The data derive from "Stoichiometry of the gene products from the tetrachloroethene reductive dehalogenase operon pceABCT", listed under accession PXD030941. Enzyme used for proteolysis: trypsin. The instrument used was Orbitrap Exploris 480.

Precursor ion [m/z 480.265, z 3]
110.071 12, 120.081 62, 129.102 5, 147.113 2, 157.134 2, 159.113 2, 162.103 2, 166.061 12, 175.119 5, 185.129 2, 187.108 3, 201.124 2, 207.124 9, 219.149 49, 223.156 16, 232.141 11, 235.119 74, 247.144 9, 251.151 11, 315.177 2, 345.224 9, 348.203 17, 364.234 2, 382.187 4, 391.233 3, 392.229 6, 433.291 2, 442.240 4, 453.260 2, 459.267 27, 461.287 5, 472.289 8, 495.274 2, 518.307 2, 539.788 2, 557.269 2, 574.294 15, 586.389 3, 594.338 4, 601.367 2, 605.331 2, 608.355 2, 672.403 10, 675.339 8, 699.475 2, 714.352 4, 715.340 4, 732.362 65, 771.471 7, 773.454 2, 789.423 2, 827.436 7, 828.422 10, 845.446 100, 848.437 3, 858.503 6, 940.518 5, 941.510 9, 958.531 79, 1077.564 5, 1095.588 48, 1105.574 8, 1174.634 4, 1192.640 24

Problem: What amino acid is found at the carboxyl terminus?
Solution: Arginine, written R.

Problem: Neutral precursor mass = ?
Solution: A neutral mass of 1437.773 Da follows from (m/z − 1.00728) × 3.

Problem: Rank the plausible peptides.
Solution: VFPHILGTDNLGR - 99%

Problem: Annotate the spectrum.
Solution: imm(H) at 110.071 | imm(F) at 120.081 | y(1) at 175.119 | internal PH-CO at 207.124 | a(2) at 219.149 | internal HI-CO at 223.156 | y(2) at 232.141 | internal PH at 235.119 | b(2) at 247.144 | internal HI at 251.151 | y(3) at 345.224 | internal PHI at 348.203 | internal HIL at 364.234 | internal FPH at 382.187 | y(4)-NH3 at 442.240 | y(4) at 459.267 | internal PHIL at 461.287 | internal FPHI at 495.274 | internal PHILG at 518.307 | y(10)-NH3²⁺ at 539.788 | y(5)-NH3 at 557.269 | y(5) at 574.294 | b(5) at 594.338 | y(6) at 675.339 | y(7)-H2O at 714.352 | y(7)-NH3 at 715.340 | y(7) at 732.362 | y(8)-H2O at 827.436 | y(8)-NH3 at 828.422 | y(8) at 845.446 | y(9)-H2O at 940.518 | y(9)-NH3 at 941.510 | y(9) at 958.531 | y(10) at 1095.588 | y(11)-H2O at 1174.634 | y(11) at 1192.640

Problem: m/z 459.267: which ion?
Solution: What appears at m/z 459.267 is y(4), namely the last 4 residues (NLGR), charge 1+.